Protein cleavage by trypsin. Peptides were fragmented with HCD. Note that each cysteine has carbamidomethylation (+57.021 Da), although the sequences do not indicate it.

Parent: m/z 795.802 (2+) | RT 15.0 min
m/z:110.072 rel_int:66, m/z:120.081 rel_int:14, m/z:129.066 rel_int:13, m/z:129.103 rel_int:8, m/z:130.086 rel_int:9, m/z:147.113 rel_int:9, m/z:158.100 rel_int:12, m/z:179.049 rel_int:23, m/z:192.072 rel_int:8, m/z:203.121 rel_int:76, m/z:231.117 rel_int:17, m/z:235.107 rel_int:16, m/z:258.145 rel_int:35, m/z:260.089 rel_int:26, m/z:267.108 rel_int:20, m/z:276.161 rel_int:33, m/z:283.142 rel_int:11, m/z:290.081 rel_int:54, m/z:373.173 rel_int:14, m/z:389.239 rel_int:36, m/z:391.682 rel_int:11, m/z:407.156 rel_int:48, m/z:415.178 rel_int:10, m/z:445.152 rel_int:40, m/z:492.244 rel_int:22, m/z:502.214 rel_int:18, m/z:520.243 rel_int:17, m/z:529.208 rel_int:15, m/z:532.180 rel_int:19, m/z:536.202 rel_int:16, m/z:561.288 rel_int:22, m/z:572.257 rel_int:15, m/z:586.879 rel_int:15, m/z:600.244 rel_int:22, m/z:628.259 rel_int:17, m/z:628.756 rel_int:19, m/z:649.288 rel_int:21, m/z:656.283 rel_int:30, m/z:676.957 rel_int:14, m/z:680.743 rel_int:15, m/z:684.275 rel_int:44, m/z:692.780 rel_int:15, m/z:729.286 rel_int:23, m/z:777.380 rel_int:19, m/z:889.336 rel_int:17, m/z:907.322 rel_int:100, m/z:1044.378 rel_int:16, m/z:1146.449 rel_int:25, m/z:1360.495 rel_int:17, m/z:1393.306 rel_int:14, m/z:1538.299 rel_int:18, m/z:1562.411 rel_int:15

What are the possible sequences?
MVDSNHPDYSHEC
Confidence: 99%
Lower-ranked matches: -

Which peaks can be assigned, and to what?
y1 at 179.049, y3 at 445.152, y4 at 532.180, y7 at 907.322, y8 at 1044.378, y11 at 1360.495, y11^2 at 680.743, b2 at 231.117, b6 at 684.275, b10 at 1146.449, y2-H2O at 290.081, b5-H2O at 529.208, a2 at 203.121, a6 at 656.283, int HE at 267.108, int PDYSH at 600.244, int PDYSHE at 729.286, imm(H) at 110.072

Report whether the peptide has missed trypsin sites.
Zero.

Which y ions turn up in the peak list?
y1, y3, y4, y7, y8 and y11.

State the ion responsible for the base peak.
m/z 907.322 corresponds to y7, i.e. the last 7 residues (PDYSHEC), charge 1+.